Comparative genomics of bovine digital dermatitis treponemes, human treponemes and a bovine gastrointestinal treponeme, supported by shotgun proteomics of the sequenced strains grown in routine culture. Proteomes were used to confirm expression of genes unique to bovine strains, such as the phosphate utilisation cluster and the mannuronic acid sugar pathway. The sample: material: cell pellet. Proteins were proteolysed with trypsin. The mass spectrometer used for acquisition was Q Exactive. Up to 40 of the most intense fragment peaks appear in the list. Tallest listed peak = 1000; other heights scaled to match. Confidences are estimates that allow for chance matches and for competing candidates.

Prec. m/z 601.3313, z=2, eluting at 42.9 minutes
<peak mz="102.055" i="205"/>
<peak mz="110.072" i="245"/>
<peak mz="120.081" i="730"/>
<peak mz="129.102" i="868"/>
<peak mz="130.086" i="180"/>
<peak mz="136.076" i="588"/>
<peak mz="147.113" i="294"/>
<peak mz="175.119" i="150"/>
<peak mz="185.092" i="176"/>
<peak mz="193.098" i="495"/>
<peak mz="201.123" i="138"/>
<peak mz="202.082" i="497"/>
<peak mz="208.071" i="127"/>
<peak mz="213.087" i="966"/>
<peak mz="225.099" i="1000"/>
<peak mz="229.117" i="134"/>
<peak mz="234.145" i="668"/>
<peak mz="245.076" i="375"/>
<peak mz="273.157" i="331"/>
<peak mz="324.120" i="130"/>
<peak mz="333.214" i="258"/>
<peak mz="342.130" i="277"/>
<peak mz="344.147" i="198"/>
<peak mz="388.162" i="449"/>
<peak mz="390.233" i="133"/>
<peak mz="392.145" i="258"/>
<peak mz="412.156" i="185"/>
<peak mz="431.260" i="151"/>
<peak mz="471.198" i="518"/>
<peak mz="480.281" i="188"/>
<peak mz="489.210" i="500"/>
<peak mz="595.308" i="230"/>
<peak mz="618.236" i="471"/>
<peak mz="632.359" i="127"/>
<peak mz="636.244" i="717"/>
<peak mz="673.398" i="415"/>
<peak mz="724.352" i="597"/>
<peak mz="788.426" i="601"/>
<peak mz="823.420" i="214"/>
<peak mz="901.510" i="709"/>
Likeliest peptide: SGGVLDNATIVR
How sure: 0.90
PTMs: none
Formula: C50H88N16O18
Calculated mass: 1200.6463 Da
Intensity explained: 15%
Bonds covered: 5 of 11
Neutral mass: 1200.648 Da
Annotated peaks: 901.510 = y8, 788.426 = y7, 202.082 = b3, 673.398 = y6, 175.119 = y1
Apparently also in the isolation window: SHYTM(+15.99)PDEVEDFVSK, charge 3, m/z 600.60; its peaks: 147.113 = y1, 225.099 = b2, 234.145 = y2, 333.214 = y3, 388.162 = b3, 480.281 = y4, 489.210 = b4, 595.308 = y5, 636.244 = b5, 724.352 = y6, 823.420 = y7